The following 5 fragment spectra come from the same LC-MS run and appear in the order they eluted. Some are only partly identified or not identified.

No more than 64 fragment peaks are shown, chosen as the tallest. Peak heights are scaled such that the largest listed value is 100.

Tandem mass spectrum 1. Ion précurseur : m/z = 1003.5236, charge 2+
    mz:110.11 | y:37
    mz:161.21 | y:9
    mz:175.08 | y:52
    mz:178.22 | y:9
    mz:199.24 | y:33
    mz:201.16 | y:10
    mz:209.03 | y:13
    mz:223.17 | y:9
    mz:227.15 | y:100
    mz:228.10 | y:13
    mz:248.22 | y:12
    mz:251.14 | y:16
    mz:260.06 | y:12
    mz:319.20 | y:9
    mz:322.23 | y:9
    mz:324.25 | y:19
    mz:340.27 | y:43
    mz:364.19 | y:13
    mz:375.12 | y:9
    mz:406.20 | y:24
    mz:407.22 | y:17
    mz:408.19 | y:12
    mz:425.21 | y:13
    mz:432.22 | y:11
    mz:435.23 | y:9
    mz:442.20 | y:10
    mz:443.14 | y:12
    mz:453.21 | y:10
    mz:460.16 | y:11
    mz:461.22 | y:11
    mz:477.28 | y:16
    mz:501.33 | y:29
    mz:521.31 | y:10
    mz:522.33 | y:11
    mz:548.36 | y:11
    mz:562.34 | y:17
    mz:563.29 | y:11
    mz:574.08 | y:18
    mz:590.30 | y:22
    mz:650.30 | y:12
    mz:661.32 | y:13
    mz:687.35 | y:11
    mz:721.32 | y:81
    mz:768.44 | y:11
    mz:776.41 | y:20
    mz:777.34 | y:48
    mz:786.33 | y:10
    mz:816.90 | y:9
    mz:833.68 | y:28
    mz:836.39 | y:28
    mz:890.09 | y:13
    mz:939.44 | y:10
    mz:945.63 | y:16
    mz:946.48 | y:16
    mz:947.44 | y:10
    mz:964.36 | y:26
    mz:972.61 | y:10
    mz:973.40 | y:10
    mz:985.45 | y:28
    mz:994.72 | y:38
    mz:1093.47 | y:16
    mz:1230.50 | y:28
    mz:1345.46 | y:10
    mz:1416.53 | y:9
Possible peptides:
* ILILHADHEQN(deam)ASTSTVR	98%
Modified residues: deamidation on N11; Monoisotopic mass: 2005.0229 Da; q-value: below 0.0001
Fragment annotation:
    mz:110.11 | y:37 | ann:imm H
    mz:161.21 | y:9 | ann:unknown
    mz:175.08 | y:52 | ann:y1
    mz:178.22 | y:9 | ann:unknown
    mz:199.24 | y:33 | ann:a2
    mz:201.16 | y:10 | ann:unknown
    mz:209.03 | y:13 | ann:b2-H2O
    mz:223.17 | y:9 | ann:unknown
    mz:227.15 | y:100 | ann:b2
    mz:228.10 | y:13 | ann:unknown
    mz:248.22 | y:12 | ann:unknown
    mz:251.14 | y:16 | ann:unknown
    mz:260.06 | y:12 | ann:unknown
    mz:319.20 | y:9 | ann:unknown
    mz:322.23 | y:9 | ann:b3-H2O
    mz:324.25 | y:19 | ann:unknown
    mz:340.27 | y:43 | ann:b3
    mz:364.19 | y:13 | ann:unknown
    mz:375.12 | y:9 | ann:y3
    mz:406.20 | y:24 | ann:unknown
    mz:407.22 | y:17 | ann:unknown
    mz:408.19 | y:12 | ann:unknown
    mz:425.21 | y:13 | ann:a4
    mz:432.22 | y:11 | ann:unknown
    mz:435.23 | y:9 | ann:b4-H2O
    mz:442.20 | y:10 | ann:unknown
    mz:443.14 | y:12 | ann:unknown
    mz:453.21 | y:10 | ann:b4
    mz:460.16 | y:11 | ann:unknown
    mz:461.22 | y:11 | ann:unknown
    mz:477.28 | y:16 | ann:unknown
    mz:501.33 | y:29 | ann:unknown
    mz:521.31 | y:10 | ann:unknown
    mz:522.33 | y:11 | ann:unknown
    mz:548.36 | y:11 | ann:unknown
    mz:562.34 | y:17 | ann:a5
    mz:563.29 | y:11 | ann:y5
    mz:574.08 | y:18 | ann:unknown
    mz:590.30 | y:22 | ann:b5
    mz:650.30 | y:12 | ann:y6
    mz:661.32 | y:13 | ann:b6
    mz:687.35 | y:11 | ann:unknown
    mz:721.32 | y:81 | ann:y7
    mz:768.44 | y:11 | ann:unknown
    mz:776.41 | y:20 | ann:b7
    mz:777.34 | y:48 | ann:y14++
    mz:786.33 | y:10 | ann:unknown
    mz:816.90 | y:9 | ann:unknown
    mz:833.68 | y:28 | ann:unknown
    mz:836.39 | y:28 | ann:y8
    mz:890.09 | y:13 | ann:unknown
    mz:939.44 | y:10 | ann:unknown
    mz:945.63 | y:16 | ann:unknown
    mz:946.48 | y:16 | ann:unknown
    mz:947.44 | y:10 | ann:unknown
    mz:964.36 | y:26 | ann:y9
    mz:972.61 | y:10 | ann:unknown
    mz:973.40 | y:10 | ann:unknown
    mz:985.45 | y:28 | ann:unknown
    mz:994.72 | y:38 | ann:p-H2O++
    mz:1093.47 | y:16 | ann:y10
    mz:1230.50 | y:28 | ann:y11
    mz:1345.46 | y:10 | ann:y12
    mz:1416.53 | y:9 | ann:y13

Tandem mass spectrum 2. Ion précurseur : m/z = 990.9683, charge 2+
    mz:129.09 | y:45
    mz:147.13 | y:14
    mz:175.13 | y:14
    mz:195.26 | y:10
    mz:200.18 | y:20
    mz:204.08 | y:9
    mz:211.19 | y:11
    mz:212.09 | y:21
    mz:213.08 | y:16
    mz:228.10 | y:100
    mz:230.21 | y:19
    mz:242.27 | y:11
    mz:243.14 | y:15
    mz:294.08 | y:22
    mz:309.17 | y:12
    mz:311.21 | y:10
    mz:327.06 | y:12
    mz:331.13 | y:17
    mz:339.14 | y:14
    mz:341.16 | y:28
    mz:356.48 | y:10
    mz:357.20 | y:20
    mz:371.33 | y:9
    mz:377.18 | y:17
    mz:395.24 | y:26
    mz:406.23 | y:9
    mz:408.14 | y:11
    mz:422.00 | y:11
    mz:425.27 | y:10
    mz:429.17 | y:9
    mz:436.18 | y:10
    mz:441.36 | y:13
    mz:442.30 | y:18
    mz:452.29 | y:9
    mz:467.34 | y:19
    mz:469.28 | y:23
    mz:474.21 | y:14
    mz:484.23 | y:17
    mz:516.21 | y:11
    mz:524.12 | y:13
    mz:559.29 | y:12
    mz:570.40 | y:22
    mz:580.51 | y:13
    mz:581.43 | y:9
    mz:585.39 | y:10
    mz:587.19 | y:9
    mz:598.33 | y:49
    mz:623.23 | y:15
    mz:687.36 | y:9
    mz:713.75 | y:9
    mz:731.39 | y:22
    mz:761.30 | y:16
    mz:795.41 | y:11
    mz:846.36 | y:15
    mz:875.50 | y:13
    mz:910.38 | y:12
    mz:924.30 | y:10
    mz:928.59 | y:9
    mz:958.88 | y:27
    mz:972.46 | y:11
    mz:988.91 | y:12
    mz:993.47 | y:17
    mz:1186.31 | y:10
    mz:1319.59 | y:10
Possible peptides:
* KLNIEPNDFN(deam)GDVETM(ox)K	98%
Modified residues: deamidation on N10 and oxidation on M16; Monoisotopic mass: 1979.9146 Da; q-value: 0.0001
Fragment annotation:
    mz:129.09 | y:45 | ann:y1-H2O
    mz:147.13 | y:14 | ann:y1
    mz:175.13 | y:14 | ann:unknown
    mz:195.26 | y:10 | ann:unknown
    mz:200.18 | y:20 | ann:unknown
    mz:204.08 | y:9 | ann:unknown
    mz:211.19 | y:11 | ann:unknown
    mz:212.09 | y:21 | ann:unknown
    mz:213.08 | y:16 | ann:unknown
    mz:228.10 | y:100 | ann:unknown
    mz:230.21 | y:19 | ann:unknown
    mz:242.27 | y:11 | ann:b2
    mz:243.14 | y:15 | ann:unknown
    mz:294.08 | y:22 | ann:y2
    mz:309.17 | y:12 | ann:unknown
    mz:311.21 | y:10 | ann:unknown
    mz:327.06 | y:12 | ann:unknown
    mz:331.13 | y:17 | ann:unknown
    mz:339.14 | y:14 | ann:b3-NH3
    mz:341.16 | y:28 | ann:unknown
    mz:356.48 | y:10 | ann:unknown
    mz:357.20 | y:20 | ann:unknown
    mz:371.33 | y:9 | ann:unknown
    mz:377.18 | y:17 | ann:y3-H2O
    mz:395.24 | y:26 | ann:y3
    mz:406.23 | y:9 | ann:unknown
    mz:408.14 | y:11 | ann:unknown
    mz:422.00 | y:11 | ann:unknown
    mz:425.27 | y:10 | ann:unknown
    mz:429.17 | y:9 | ann:unknown
    mz:436.18 | y:10 | ann:unknown
    mz:441.36 | y:13 | ann:a4
    mz:442.30 | y:18 | ann:unknown
    mz:452.29 | y:9 | ann:b4-NH3
    mz:467.34 | y:19 | ann:unknown
    mz:469.28 | y:23 | ann:b4
    mz:474.21 | y:14 | ann:unknown
    mz:484.23 | y:17 | ann:unknown
    mz:516.21 | y:11 | ann:unknown
    mz:524.12 | y:13 | ann:y4
    mz:559.29 | y:12 | ann:unknown
    mz:570.40 | y:22 | ann:a5
    mz:580.51 | y:13 | ann:unknown
    mz:581.43 | y:9 | ann:unknown
    mz:585.39 | y:10 | ann:unknown
    mz:587.19 | y:9 | ann:unknown
    mz:598.33 | y:49 | ann:b5
    mz:623.23 | y:15 | ann:y5
    mz:687.36 | y:9 | ann:unknown
    mz:713.75 | y:9 | ann:unknown
    mz:731.39 | y:22 | ann:unknown
    mz:761.30 | y:16 | ann:unknown
    mz:795.41 | y:11 | ann:y7
    mz:846.36 | y:15 | ann:unknown
    mz:875.50 | y:13 | ann:unknown
    mz:910.38 | y:12 | ann:y8
    mz:924.30 | y:10 | ann:unknown
    mz:928.59 | y:9 | ann:unknown
    mz:958.88 | y:27 | ann:unknown
    mz:972.46 | y:11 | ann:unknown
    mz:988.91 | y:12 | ann:unknown
    mz:993.47 | y:17 | ann:unknown
    mz:1186.31 | y:10 | ann:unknown
    mz:1319.59 | y:10 | ann:unknown

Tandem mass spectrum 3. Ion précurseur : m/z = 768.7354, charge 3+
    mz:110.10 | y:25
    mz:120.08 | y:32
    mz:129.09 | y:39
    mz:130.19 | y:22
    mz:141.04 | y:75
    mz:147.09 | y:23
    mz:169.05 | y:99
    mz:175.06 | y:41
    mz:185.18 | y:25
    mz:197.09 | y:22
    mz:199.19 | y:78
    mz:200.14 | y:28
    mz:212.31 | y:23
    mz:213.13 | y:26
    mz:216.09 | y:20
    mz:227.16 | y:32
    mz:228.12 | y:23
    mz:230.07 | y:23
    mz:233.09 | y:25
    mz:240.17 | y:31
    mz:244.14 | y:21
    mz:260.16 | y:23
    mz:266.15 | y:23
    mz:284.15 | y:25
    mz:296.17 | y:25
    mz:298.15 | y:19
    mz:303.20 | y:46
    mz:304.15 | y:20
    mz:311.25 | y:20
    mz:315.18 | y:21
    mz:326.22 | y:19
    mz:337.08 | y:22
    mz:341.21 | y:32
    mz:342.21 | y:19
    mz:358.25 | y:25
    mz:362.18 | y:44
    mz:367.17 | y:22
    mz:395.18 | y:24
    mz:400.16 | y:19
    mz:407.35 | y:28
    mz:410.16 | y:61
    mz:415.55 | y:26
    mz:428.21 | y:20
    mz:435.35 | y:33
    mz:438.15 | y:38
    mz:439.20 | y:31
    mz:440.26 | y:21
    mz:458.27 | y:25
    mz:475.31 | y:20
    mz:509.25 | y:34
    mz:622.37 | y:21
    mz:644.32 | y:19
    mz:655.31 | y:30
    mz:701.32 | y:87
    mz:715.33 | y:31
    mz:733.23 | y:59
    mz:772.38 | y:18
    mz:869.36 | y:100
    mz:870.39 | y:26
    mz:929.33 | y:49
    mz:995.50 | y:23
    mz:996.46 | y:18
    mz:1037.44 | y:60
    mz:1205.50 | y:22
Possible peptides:
* FGQQ(deam)EAAPVVAPAPAPAPEVQTK	65%
* FGQ(deam)QEAAPVVAPAPAPAPEVQTK	20%
The site of the modification is ambiguous.
Fragment annotation (best match):
    mz:110.10 | y:25 | ann:unknown
    mz:120.08 | y:32 | ann:imm F
    mz:129.09 | y:39 | ann:y1-H2O
    mz:130.19 | y:22 | ann:unknown
    mz:141.04 | y:75 | ann:unknown
    mz:147.09 | y:23 | ann:y1
    mz:169.05 | y:99 | ann:unknown
    mz:175.06 | y:41 | ann:unknown
    mz:185.18 | y:25 | ann:unknown
    mz:197.09 | y:22 | ann:unknown
    mz:199.19 | y:78 | ann:unknown
    mz:200.14 | y:28 | ann:unknown
    mz:212.31 | y:23 | ann:unknown
    mz:213.13 | y:26 | ann:unknown
    mz:216.09 | y:20 | ann:unknown
    mz:227.16 | y:32 | ann:unknown
    mz:228.12 | y:23 | ann:unknown
    mz:230.07 | y:23 | ann:y2-H2O
    mz:233.09 | y:25 | ann:unknown
    mz:240.17 | y:31 | ann:unknown
    mz:244.14 | y:21 | ann:unknown
    mz:260.16 | y:23 | ann:unknown
    mz:266.15 | y:23 | ann:unknown
    mz:284.15 | y:25 | ann:unknown
    mz:296.17 | y:25 | ann:b5++
    mz:298.15 | y:19 | ann:unknown
    mz:303.20 | y:46 | ann:unknown
    mz:304.15 | y:20 | ann:unknown
    mz:311.25 | y:20 | ann:unknown
    mz:315.18 | y:21 | ann:unknown
    mz:326.22 | y:19 | ann:unknown
    mz:337.08 | y:22 | ann:unknown
    mz:341.21 | y:32 | ann:unknown
    mz:342.21 | y:19 | ann:unknown
    mz:358.25 | y:25 | ann:unknown
    mz:362.18 | y:44 | ann:unknown
    mz:367.17 | y:22 | ann:unknown
    mz:395.18 | y:24 | ann:unknown
    mz:400.16 | y:19 | ann:unknown
    mz:407.35 | y:28 | ann:unknown
    mz:410.16 | y:61 | ann:unknown
    mz:415.55 | y:26 | ann:unknown
    mz:428.21 | y:20 | ann:unknown
    mz:435.35 | y:33 | ann:y8++
    mz:438.15 | y:38 | ann:unknown
    mz:439.20 | y:31 | ann:unknown
    mz:440.26 | y:21 | ann:unknown
    mz:458.27 | y:25 | ann:y4-NH3
    mz:475.31 | y:20 | ann:y4
    mz:509.25 | y:34 | ann:unknown
    mz:622.37 | y:21 | ann:unknown
    mz:644.32 | y:19 | ann:unknown
    mz:655.31 | y:30 | ann:unknown
    mz:701.32 | y:87 | ann:y6
    mz:715.33 | y:31 | ann:unknown
    mz:733.23 | y:59 | ann:b7
    mz:772.38 | y:18 | ann:y7
    mz:869.36 | y:100 | ann:y8
    mz:870.39 | y:26 | ann:y8 13C
    mz:929.33 | y:49 | ann:b9
    mz:995.50 | y:23 | ann:unknown
    mz:996.46 | y:18 | ann:unknown
    mz:1037.44 | y:60 | ann:y10
    mz:1205.50 | y:22 | ann:y12

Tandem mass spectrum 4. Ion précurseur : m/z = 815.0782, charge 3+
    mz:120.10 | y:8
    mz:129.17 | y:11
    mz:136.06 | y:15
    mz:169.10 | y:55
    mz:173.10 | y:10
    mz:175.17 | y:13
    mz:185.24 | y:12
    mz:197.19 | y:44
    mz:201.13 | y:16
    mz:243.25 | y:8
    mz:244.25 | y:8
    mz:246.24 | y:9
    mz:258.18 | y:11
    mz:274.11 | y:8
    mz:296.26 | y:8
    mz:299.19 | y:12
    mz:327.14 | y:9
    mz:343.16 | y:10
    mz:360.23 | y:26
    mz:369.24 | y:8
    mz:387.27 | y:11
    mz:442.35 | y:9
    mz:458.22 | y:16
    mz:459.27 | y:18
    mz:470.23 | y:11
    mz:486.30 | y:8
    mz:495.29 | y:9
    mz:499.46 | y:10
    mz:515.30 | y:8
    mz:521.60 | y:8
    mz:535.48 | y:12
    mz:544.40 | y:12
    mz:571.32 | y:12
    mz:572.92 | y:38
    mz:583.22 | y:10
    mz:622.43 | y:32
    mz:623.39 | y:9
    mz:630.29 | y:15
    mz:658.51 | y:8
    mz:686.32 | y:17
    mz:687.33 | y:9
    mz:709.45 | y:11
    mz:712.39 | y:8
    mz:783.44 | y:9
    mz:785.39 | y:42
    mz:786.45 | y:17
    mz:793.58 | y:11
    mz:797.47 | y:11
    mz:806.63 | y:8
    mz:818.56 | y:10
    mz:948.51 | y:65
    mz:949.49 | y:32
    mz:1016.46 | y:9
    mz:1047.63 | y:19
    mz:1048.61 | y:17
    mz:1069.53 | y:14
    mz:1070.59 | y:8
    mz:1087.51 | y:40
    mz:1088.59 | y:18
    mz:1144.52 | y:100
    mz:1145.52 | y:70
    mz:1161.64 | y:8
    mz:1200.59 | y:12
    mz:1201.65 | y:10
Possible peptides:
* AEQQ(deam)LDKDSAIVPVYYYVNAR	55%
* AEQ(deam)QLDKDSAIVPVYYYVNAR	40%
The site of the modification is ambiguous.
Fragment annotation (best match):
    mz:120.10 | y:8 | ann:unknown
    mz:129.17 | y:11 | ann:unknown
    mz:136.06 | y:15 | ann:imm Y
    mz:169.10 | y:55 | ann:unknown
    mz:173.10 | y:10 | ann:a2
    mz:175.17 | y:13 | ann:y1
    mz:185.24 | y:12 | ann:unknown
    mz:197.19 | y:44 | ann:unknown
    mz:201.13 | y:16 | ann:b2
    mz:243.25 | y:8 | ann:unknown
    mz:244.25 | y:8 | ann:unknown
    mz:246.24 | y:9 | ann:y2
    mz:258.18 | y:11 | ann:unknown
    mz:274.11 | y:8 | ann:unknown
    mz:296.26 | y:8 | ann:unknown
    mz:299.19 | y:12 | ann:unknown
    mz:327.14 | y:9 | ann:unknown
    mz:343.16 | y:10 | ann:y3-NH3
    mz:360.23 | y:26 | ann:y3
    mz:369.24 | y:8 | ann:unknown
    mz:387.27 | y:11 | ann:unknown
    mz:442.35 | y:9 | ann:unknown
    mz:458.22 | y:16 | ann:b4
    mz:459.27 | y:18 | ann:y4
    mz:470.23 | y:11 | ann:unknown
    mz:486.30 | y:8 | ann:unknown
    mz:495.29 | y:9 | ann:unknown
    mz:499.46 | y:10 | ann:unknown
    mz:515.30 | y:8 | ann:unknown
    mz:521.60 | y:8 | ann:unknown
    mz:535.48 | y:12 | ann:b10-H2O++
    mz:544.40 | y:12 | ann:b10++
    mz:571.32 | y:12 | ann:b5
    mz:572.92 | y:38 | ann:y9++
    mz:583.22 | y:10 | ann:unknown
    mz:622.43 | y:32 | ann:y5 or y10++
    mz:623.39 | y:9 | ann:unknown
    mz:630.29 | y:15 | ann:unknown
    mz:658.51 | y:8 | ann:unknown
    mz:686.32 | y:17 | ann:b6
    mz:687.33 | y:9 | ann:b6 13C
    mz:709.45 | y:11 | ann:unknown
    mz:712.39 | y:8 | ann:unknown
    mz:783.44 | y:9 | ann:unknown
    mz:785.39 | y:42 | ann:y6
    mz:786.45 | y:17 | ann:unknown
    mz:793.58 | y:11 | ann:unknown
    mz:797.47 | y:11 | ann:b7-NH3
    mz:806.63 | y:8 | ann:y14-H2O++
    mz:818.56 | y:10 | ann:unknown
    mz:948.51 | y:65 | ann:y7
    mz:949.49 | y:32 | ann:y7 13C
    mz:1016.46 | y:9 | ann:b9
    mz:1047.63 | y:19 | ann:y8
    mz:1048.61 | y:17 | ann:unknown
    mz:1069.53 | y:14 | ann:b10-H2O
    mz:1070.59 | y:8 | ann:b10-H2O 13C
    mz:1087.51 | y:40 | ann:b10
    mz:1088.59 | y:18 | ann:b10 13C
    mz:1144.52 | y:100 | ann:y9
    mz:1145.52 | y:70 | ann:y9 13C
    mz:1161.64 | y:8 | ann:unknown
    mz:1200.59 | y:12 | ann:b11
    mz:1201.65 | y:10 | ann:b11 13C

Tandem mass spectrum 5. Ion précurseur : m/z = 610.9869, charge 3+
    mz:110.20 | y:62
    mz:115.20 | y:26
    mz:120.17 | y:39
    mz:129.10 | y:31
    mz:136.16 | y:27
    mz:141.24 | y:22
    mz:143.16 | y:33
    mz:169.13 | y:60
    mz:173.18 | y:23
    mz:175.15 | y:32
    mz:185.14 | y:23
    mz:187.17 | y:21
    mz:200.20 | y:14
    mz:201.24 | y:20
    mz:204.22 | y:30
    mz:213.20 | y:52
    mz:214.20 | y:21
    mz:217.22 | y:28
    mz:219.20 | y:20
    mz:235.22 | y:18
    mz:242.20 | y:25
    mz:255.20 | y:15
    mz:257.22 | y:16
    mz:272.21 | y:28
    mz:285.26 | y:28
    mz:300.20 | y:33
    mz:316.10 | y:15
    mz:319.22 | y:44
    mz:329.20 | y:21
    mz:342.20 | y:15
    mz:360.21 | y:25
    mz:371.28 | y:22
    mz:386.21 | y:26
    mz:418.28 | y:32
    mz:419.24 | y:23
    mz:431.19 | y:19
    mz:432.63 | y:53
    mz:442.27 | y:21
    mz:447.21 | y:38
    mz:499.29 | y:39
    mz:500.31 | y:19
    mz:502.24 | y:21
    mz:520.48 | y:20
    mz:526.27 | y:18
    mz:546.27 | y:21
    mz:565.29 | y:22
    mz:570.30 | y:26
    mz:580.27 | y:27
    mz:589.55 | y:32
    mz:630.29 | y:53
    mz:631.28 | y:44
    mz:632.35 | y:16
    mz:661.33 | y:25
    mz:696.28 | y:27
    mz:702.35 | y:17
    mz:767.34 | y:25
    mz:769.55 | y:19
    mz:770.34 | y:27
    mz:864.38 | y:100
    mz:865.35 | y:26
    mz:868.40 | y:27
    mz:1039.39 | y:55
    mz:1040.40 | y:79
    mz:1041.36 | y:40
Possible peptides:
* AAADLQLQGVPAMFVN(deam)GK	99%
Modified residues: deamidation on N16; Monoisotopic mass: 1829.9346 Da; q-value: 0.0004
Fragment annotation:
    mz:110.20 | y:62 | ann:unknown
    mz:115.20 | y:26 | ann:a2
    mz:120.17 | y:39 | ann:imm F
    mz:129.10 | y:31 | ann:y1-H2O
    mz:136.16 | y:27 | ann:unknown
    mz:141.24 | y:22 | ann:unknown
    mz:143.16 | y:33 | ann:b2
    mz:169.13 | y:60 | ann:unknown
    mz:173.18 | y:23 | ann:unknown
    mz:175.15 | y:32 | ann:unknown
    mz:185.14 | y:23 | ann:unknown
    mz:187.17 | y:21 | ann:y2-NH3
    mz:200.20 | y:14 | ann:unknown
    mz:201.24 | y:20 | ann:unknown
    mz:204.22 | y:30 | ann:y2
    mz:213.20 | y:52 | ann:unknown
    mz:214.20 | y:21 | ann:unknown
    mz:217.22 | y:28 | ann:unknown
    mz:219.20 | y:20 | ann:unknown
    mz:235.22 | y:18 | ann:unknown
    mz:242.20 | y:25 | ann:unknown
    mz:255.20 | y:15 | ann:unknown
    mz:257.22 | y:16 | ann:unknown
    mz:272.21 | y:28 | ann:unknown
    mz:285.26 | y:28 | ann:unknown
    mz:300.20 | y:33 | ann:unknown
    mz:316.10 | y:15 | ann:unknown
    mz:319.22 | y:44 | ann:y3
    mz:329.20 | y:21 | ann:b4
    mz:342.20 | y:15 | ann:unknown
    mz:360.21 | y:25 | ann:unknown
    mz:371.28 | y:22 | ann:unknown
    mz:386.21 | y:26 | ann:unknown
    mz:418.28 | y:32 | ann:y4
    mz:419.24 | y:23 | ann:unknown
    mz:431.19 | y:19 | ann:unknown
    mz:432.63 | y:53 | ann:unknown
    mz:442.27 | y:21 | ann:b5
    mz:447.21 | y:38 | ann:unknown
    mz:499.29 | y:39 | ann:unknown
    mz:500.31 | y:19 | ann:unknown
    mz:502.24 | y:21 | ann:unknown
    mz:520.48 | y:20 | ann:unknown
    mz:526.27 | y:18 | ann:unknown
    mz:546.27 | y:21 | ann:unknown
    mz:565.29 | y:22 | ann:y5
    mz:570.30 | y:26 | ann:b6
    mz:580.27 | y:27 | ann:unknown
    mz:589.55 | y:32 | ann:unknown
    mz:630.29 | y:53 | ann:unknown
    mz:631.28 | y:44 | ann:unknown
    mz:632.35 | y:16 | ann:unknown
    mz:661.33 | y:25 | ann:unknown
    mz:696.28 | y:27 | ann:y6
    mz:702.35 | y:17 | ann:unknown
    mz:767.34 | y:25 | ann:y7
    mz:769.55 | y:19 | ann:unknown
    mz:770.34 | y:27 | ann:unknown
    mz:864.38 | y:100 | ann:y8
    mz:865.35 | y:26 | ann:y8 13C
    mz:868.40 | y:27 | ann:b9
    mz:1039.39 | y:55 | ann:unknown
    mz:1040.40 | y:79 | ann:unknown
    mz:1041.36 | y:40 | ann:unknown

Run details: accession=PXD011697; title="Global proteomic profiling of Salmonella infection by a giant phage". The biological source of the sample is Salmonella phage SPN3US. Experimental condition: material: cells; medium: M9CA medium with glucose. Digestion of the proteins employed trypsin. Note that the instrument was Orbitrap Fusion Lumos. Fragment masses are of low resolution, good to about 0.5 m/z.